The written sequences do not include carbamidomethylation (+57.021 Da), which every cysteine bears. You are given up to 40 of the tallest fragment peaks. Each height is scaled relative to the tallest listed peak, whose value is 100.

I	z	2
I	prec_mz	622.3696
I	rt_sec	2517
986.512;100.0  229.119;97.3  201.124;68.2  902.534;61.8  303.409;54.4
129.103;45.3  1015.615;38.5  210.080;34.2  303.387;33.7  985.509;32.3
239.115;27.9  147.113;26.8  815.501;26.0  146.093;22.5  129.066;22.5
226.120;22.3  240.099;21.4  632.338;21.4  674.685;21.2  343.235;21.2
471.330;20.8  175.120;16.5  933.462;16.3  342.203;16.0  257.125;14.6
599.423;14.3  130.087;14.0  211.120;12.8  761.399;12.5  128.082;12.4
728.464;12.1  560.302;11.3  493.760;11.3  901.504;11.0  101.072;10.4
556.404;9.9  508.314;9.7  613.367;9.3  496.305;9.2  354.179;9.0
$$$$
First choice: VEISSEKKPVK - firm, 99%
Modified residues: none
Formula: C55H98N14O18
Calculated monoisotopic mass: 1242.7184 Da
Precursor mass error: +5.1 ppm
Explained intensity: 47%
Bond coverage: 8 of 10
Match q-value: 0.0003
Observed mass: 1242.725 Da
Residues whose order the peaks leave open: V1-E2, P9-V10
Fragment annotation: 229.119 b2 | 201.124 a2 | 902.534 y8 | 129.103 y1-H2O | 1015.615 y9 | 147.113 y1 | 815.501 y7 | 343.235 y3 | 471.330 y4 | 342.203 b3 | 599.423 y5 | 130.087 y1-NH3 | 728.464 y6 | 901.504 b8 | 508.314 y9^2+ | 613.367 precursor-H2O^2+

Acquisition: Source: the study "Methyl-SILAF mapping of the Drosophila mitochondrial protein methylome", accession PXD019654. Sampled organism(s): Drosophila melanogaster. Enzyme used for proteolysis: trypsin. Fragmented by HCD.